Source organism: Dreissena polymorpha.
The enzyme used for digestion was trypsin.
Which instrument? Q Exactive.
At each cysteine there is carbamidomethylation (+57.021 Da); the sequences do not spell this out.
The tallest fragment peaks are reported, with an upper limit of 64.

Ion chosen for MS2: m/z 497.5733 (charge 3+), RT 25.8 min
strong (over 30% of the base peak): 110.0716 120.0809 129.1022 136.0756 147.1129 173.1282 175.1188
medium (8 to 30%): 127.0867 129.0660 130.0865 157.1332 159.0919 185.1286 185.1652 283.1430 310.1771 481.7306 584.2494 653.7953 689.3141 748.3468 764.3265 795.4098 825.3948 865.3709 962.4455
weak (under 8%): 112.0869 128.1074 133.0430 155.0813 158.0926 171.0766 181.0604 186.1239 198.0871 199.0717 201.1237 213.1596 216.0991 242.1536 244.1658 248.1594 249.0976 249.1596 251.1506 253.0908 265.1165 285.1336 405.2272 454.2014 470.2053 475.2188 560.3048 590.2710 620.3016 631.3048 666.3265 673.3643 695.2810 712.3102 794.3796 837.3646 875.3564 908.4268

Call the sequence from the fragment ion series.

Precursor record: m/z 497.5733 | charge 3+ | neutral mass 1489.698 Da.

y ladder (C-terminus first), start = water + proton (19.018):
y1 147.1129: +128.0951 = K
y2 310.1771: +163.0642 = Y
y3 470.2053: +160.0282 = C(+57.02)
y4 584.2494: +114.0441 = N
y5 712.3102: +128.0608 = Q
y6 825.3948: +113.0846 = L/I
y7 962.4455: +137.0507 = H
Between the last y ion and the whole peptide (MH+): 528.26 = a gap (residues unknown)

b ladder from the N-terminus, baseline proton = 1.007:
b2 185.1286: +184.1213 = a gap that may be A + L/I (this step gives no order)
b3 242.1536: +57.0250 = G
b 666.3265: +424.1729 = a gap (residues unknown)

Given the precursor mass, the b ion at 242.1536 and the y ion at 962.4455 break bonds that are 287.11 apart: a gap that may be T + W (this step gives no order)

The steps fix [184.1213 Da]G[287.11 Da]HLQNCYK, where a mass stands for residues that they leave open. Mass does not tell L from I, so L stands for either.

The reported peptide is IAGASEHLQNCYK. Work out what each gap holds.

- IA: calculated 184.121, observed 184.1213
- ASE: calculated 287.112, observed 287.11
Total: 1489.698 Da calculated, 1489.698 Da from the precursor.

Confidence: 0.99
Peak identities: 110.0716 immonium H, 129.0660 int. AG, 129.1022 y1-H2O+, 130.0865 y1-NH3+, 133.0430 immonium C(cam), 136.0756 immonium Y, 147.1129 y1+, 157.1332 a2+, 185.1286 b2+, 198.0871 int. GAS-H2O, 216.0991 int. GAS, 242.1536 b3+, 251.1506 int. HL, 310.1771 y2+, 470.2053 y3+, 481.7306 y7++, 584.2494 y4+, 653.7953 y11++, 666.3265 b7+, 689.3141 y12++, 695.2810 y5-NH3+, 712.3102 y5+, 825.3948 y6+, 962.4455 y7+